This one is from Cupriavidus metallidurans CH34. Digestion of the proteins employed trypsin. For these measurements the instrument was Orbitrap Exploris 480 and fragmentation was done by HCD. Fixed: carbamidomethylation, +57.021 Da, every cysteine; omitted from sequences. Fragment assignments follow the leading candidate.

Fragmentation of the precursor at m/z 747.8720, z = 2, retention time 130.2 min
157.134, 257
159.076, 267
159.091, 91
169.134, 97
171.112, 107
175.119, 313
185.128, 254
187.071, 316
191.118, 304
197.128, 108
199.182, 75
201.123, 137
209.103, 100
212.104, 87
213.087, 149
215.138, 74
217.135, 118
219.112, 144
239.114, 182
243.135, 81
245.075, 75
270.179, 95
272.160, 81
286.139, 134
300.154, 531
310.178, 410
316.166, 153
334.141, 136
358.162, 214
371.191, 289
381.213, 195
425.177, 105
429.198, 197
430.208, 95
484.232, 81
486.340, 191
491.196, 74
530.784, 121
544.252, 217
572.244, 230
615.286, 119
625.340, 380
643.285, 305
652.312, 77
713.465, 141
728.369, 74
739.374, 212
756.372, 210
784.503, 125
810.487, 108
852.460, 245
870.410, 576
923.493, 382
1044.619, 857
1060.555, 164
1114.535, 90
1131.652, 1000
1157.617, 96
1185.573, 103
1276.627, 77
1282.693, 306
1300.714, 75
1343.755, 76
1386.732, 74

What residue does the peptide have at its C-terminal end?
It is lysine (K).

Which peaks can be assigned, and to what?
310.178 (y2); 381.213 (y3); 625.340 (y5); 739.374 (y6); 852.460 (y7); 923.493 (y8); 1060.555 (y9); 530.784 (y9^2+); 1276.627 (y11); 219.112 (b2); 334.141 (b3); 572.244 (b5); 643.285 (b6); 756.372 (b7); 870.410 (b8); 484.232 (b9^2+); 1114.535 (b10); 1185.573 (b11); 191.118 (a2); 544.252 (a5); 615.286 (a6); 728.369 (a7); 316.166 (int(PFA)); 425.177 (int(DTHA)); 430.208 (int(NPFA))

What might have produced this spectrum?
  AFDTHAINPFAYK 99%

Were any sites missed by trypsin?
None present.

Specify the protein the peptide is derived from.
Extra-cytoplasmic Solute Receptor (bug, Q1LJB2), residues 104 to 116.

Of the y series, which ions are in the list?
y2, y3, y5, y6, y7, y8, y9 and y11.

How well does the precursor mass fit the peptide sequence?
Calculated m/z: 747.8724; error: -0.6 ppm.